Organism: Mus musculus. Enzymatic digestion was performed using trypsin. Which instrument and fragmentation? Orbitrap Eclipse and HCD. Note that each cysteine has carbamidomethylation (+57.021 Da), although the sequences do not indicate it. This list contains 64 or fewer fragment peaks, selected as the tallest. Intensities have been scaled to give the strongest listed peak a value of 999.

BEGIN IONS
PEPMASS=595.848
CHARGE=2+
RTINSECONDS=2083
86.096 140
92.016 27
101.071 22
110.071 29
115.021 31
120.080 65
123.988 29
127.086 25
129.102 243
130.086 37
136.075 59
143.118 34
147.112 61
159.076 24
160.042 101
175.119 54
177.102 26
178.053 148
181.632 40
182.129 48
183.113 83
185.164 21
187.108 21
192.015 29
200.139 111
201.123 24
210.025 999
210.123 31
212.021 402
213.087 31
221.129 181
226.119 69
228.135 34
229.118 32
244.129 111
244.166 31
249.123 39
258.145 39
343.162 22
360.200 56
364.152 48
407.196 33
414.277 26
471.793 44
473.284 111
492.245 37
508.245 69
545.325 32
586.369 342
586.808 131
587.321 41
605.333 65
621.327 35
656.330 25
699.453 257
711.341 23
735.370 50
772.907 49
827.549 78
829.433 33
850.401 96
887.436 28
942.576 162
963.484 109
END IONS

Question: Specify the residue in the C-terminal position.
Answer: The residue is arginine (R).

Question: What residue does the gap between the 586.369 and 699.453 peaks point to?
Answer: Difference 113.084, in line with leucine or isoleucine (L/I) (residue mass 113.084).

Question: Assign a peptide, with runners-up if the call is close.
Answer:
#1 TFDKILIANR 99%

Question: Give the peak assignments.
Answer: 86.096 [imm. L/I] | 120.080 [imm. F] | 175.119 [y1] | 221.129 [a2] | 249.123 [b2] | 360.200 [y3] | 364.152 [b3] | 414.277 [y7++] | 471.793 [y8++] | 473.284 [y4] | 492.245 [b4] | 545.325 [y9++] | 586.369 [y5] | 587.321 [b5-H2O] | 605.333 [b5] | 699.453 [y6] | 827.549 [y7] | 942.576 [y8]
Another precursor seems to contribute: QVLDNLTMEK, charge 2, m/z 595.81; its peaks: 147.112 [y1] | 228.135 [b2] | 407.196 [y3] | 508.245 [y4] | 621.327 [y5] | 735.370 [y6] | 850.401 [y7] | 963.484 [y8]